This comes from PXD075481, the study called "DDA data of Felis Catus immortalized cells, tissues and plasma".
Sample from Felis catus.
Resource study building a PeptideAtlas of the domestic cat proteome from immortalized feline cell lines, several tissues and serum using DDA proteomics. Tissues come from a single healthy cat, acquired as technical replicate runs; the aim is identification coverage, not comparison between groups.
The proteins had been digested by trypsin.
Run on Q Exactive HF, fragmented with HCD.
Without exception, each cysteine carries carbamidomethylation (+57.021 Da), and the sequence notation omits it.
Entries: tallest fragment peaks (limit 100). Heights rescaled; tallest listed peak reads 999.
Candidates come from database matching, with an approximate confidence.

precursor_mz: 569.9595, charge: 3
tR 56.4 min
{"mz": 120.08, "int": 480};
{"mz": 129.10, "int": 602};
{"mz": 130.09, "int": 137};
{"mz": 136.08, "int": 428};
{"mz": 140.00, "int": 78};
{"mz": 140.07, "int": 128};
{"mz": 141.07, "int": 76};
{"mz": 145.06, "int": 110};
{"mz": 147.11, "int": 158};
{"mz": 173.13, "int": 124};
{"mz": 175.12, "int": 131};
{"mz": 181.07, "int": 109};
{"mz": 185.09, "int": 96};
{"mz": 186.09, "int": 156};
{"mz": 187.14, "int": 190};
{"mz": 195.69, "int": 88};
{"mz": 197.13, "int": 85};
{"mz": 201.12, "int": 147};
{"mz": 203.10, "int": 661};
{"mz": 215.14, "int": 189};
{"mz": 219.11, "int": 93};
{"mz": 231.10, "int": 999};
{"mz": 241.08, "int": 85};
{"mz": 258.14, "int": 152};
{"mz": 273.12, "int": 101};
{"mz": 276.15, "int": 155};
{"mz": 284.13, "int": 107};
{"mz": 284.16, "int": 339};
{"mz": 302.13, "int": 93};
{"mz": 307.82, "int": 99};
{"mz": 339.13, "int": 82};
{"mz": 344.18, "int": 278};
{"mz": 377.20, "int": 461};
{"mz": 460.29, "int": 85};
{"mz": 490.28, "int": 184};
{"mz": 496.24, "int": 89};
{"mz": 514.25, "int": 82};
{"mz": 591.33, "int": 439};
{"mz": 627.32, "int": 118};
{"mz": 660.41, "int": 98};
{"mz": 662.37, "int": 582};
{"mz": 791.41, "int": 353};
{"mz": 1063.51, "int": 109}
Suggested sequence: TEISTLSGQEATLTEK
How sure: confident, 99%
Mods: none
Chemical formula: C71H122N18O30
Theoretical neutral mass: 1706.8574 Da
Precursor mass error: -0.4 ppm
Explained intensity: 71%
Protein: Microtubule-associated protein (MAP2, A0ABI7YUH5)
Location: 586-601
Order taken from the database: T1-E2, S4-L6, S7-Q9
Assigned peaks:
m/z 231.10: b2
m/z 203.10: a2
m/z 129.10: y1-H2O
m/z 662.37: y6
m/z 377.20: y3
m/z 591.33: y5
m/z 791.41: y7
m/z 344.18: b3
m/z 187.14: internal TL-CO
m/z 215.14: internal TL
m/z 490.28: y4
m/z 147.11: y1
m/z 186.09: internal GQ
m/z 276.15: y2
m/z 258.14: y2-H2O
m/z 201.12: internal IS
m/z 130.09: y1-NH3
m/z 173.13: internal IS-CO
m/z 627.32: b6-H2O
m/z 145.06: internal SG
m/z 1063.51: y10
m/z 273.12: internal SGQ
m/z 302.13: internal EAT
m/z 197.13: internal TL-H2O
m/z 514.25: b5-H2O